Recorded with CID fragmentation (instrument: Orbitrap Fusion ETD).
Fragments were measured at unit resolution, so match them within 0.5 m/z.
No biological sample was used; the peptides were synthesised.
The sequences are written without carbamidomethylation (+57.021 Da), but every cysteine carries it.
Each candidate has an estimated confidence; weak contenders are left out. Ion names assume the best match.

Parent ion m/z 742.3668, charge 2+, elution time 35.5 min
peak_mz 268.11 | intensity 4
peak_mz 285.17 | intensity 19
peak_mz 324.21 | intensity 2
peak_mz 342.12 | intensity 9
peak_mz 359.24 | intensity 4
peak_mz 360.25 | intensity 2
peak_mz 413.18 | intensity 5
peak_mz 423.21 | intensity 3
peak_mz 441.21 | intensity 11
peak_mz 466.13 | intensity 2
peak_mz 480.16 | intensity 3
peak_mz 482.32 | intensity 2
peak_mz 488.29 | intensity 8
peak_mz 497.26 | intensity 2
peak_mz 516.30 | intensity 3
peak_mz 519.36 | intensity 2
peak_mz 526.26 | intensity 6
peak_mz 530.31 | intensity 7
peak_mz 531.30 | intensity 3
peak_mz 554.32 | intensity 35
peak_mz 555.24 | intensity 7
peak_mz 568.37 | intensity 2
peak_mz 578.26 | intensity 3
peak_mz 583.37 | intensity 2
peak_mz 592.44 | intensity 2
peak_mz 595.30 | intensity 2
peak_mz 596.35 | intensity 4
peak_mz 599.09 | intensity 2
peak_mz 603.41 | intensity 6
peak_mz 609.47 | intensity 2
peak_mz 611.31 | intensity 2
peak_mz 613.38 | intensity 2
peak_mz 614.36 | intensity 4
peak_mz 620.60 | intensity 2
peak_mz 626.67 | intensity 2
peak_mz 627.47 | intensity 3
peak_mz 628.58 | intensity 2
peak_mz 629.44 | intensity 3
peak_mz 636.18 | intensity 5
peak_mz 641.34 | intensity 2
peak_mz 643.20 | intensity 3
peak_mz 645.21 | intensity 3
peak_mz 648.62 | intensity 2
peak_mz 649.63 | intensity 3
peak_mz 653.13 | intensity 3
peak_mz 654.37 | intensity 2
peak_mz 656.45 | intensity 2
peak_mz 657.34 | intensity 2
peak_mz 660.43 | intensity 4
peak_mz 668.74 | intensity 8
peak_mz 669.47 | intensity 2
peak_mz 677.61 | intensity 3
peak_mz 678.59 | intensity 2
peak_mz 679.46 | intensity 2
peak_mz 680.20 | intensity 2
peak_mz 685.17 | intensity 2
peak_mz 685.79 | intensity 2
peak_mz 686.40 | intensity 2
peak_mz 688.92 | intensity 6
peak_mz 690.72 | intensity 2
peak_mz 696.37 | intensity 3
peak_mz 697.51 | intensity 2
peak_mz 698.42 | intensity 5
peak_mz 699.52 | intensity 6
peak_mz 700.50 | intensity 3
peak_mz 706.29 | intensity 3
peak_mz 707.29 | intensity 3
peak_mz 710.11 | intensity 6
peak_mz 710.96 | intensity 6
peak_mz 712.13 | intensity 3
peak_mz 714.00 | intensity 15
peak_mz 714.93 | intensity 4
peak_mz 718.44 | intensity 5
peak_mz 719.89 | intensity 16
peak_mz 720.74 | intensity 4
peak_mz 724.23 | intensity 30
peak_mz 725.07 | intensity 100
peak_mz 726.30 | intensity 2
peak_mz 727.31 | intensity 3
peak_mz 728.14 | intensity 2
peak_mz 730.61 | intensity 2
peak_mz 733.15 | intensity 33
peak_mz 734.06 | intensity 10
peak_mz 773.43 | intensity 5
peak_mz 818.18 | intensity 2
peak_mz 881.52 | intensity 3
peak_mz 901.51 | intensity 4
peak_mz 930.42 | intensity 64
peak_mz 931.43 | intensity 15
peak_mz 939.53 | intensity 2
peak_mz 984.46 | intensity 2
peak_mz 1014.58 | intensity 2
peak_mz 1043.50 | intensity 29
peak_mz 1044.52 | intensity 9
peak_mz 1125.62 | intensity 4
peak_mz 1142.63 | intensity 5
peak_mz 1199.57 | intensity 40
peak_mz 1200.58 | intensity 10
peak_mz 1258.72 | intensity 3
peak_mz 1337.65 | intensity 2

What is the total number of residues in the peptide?
13 residues long.

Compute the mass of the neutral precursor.
Neutral mass: 1482.719 Da; formula: (m/z − 1.00728) × 2.

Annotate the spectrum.
359.24: y(3) +ALR
603.41: y(5) +ED
930.42: y(8) +PDD
1043.50: y(9) +L
1142.63: y(10) +V
1199.57: y(11) +G
285.17: b(2) +FH
342.12: b(3) +G
441.21: b(4) +V
554.32: b(5) +L
881.52: b(8) +PDD
423.21: b(4)-H2O
413.18: a(4)
526.26: a(5)
733.15: precursor-H2O 2+
555.24: b(5) 13C
931.43: y(8) 13C
1044.52: y(9) 13C
1200.58: y(11) 13C

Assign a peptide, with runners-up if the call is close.
FHGVLPDDEDALR
ID confidence: 0.99

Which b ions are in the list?
b2, b3, b4, b5 and b8.